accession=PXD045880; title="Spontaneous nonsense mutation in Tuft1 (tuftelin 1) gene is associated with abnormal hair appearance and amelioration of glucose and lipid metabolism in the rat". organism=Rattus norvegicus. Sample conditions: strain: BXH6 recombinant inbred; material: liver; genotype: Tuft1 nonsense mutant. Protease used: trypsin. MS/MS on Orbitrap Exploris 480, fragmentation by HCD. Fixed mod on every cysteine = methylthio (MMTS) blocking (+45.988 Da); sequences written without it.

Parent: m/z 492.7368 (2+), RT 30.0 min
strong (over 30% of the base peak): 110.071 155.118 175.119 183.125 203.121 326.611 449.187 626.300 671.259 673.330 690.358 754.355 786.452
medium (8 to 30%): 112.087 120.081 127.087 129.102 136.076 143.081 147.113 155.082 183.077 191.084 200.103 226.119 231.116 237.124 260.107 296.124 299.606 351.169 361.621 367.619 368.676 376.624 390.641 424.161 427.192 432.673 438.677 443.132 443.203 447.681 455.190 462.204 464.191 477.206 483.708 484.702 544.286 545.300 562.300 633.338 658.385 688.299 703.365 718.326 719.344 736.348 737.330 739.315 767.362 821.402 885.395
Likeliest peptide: VMQFQGM(ox)K (near certain, 99%)
Error: +2.2 ppm; Share of listed intensity explained: 29%; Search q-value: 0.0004; Organism: Rattus norvegicus; Observed mass: 983.459 Da
Annotation:
mz,ion
147.113,y1
351.169,y3
626.300,y5
754.355,y6
885.395,y7
443.203,y7++
231.116,b2
129.102,y1-H2O
462.204,y4-NH3
562.300,y5-CH4SO
690.358,y6-CH4SO
737.330,y6-NH3
821.402,y7-CH4SO
203.121,a2
120.081,Imm-F